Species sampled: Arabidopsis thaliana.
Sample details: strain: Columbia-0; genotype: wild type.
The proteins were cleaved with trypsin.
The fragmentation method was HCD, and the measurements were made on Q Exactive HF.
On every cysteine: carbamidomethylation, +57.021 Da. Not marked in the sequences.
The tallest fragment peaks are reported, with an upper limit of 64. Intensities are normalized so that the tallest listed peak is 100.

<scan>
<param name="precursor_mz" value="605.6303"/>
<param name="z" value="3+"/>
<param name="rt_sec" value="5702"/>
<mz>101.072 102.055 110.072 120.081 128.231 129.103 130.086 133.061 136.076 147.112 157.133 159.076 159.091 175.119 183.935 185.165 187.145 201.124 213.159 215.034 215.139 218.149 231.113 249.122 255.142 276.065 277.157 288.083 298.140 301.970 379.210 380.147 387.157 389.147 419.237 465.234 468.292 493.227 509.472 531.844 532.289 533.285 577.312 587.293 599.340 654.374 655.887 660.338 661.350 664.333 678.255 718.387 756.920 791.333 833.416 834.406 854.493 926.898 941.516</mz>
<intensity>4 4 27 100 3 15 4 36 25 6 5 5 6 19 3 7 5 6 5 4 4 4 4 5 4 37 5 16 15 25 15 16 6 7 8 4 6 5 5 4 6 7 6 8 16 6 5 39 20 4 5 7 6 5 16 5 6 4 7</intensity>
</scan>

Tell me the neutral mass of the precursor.
Neutral mass = 3 × (m/z − 1.00728) = 1813.869 Da.

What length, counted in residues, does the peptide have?
A total of 16 residues.

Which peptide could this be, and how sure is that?
DCLVDGDVSSLWHIAK
Probability correct: 99%

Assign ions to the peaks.
y1 147.112
y2 218.149
y4 468.292
y5 654.374
y7 854.493
y8 941.516
y12²⁺ 664.333
b2 276.065
b3 389.147
y1-H2O 129.103
y1-NH3 130.086
y2-NH3 201.124
y7-NH3²⁺ 419.237
internal-DGD 288.083
imm. H 110.072
imm. W 159.091

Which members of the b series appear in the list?
b2 and b3.